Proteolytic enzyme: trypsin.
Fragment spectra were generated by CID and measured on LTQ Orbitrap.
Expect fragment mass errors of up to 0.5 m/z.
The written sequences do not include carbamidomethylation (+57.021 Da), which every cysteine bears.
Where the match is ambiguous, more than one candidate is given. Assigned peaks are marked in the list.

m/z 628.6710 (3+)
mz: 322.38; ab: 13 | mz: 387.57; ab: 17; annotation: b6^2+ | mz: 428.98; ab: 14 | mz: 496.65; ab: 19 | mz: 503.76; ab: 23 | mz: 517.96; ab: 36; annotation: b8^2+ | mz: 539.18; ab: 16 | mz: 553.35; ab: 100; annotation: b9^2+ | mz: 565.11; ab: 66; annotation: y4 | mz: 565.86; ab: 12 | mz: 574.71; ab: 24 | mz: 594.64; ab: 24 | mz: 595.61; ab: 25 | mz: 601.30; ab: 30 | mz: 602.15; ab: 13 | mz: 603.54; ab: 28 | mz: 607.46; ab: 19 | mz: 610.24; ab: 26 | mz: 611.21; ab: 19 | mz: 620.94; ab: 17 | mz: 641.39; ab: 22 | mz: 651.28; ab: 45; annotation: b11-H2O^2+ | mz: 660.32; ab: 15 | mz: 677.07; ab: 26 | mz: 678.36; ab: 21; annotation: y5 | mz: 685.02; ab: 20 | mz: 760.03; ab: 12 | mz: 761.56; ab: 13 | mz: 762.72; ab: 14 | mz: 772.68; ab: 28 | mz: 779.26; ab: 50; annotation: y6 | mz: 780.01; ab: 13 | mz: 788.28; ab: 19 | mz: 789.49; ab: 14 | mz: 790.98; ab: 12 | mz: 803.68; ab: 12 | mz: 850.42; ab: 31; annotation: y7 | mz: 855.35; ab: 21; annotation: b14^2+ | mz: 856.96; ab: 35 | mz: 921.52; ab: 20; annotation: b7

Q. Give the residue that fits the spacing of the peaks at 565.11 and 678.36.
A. The observed gap, 113.25, agrees with the residue mass of leucine or isoleucine (L/I), 113.08.

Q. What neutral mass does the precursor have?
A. Computed: 1882.991 Da. Method: (m/z − 1.00728) × 3.

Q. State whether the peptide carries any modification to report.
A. The answer is yes: oxidation on M4 and oxidation on M7.

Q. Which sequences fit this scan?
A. LRIM[+15.9949]FPM[+15.9949]IATLNEFR, probability 99%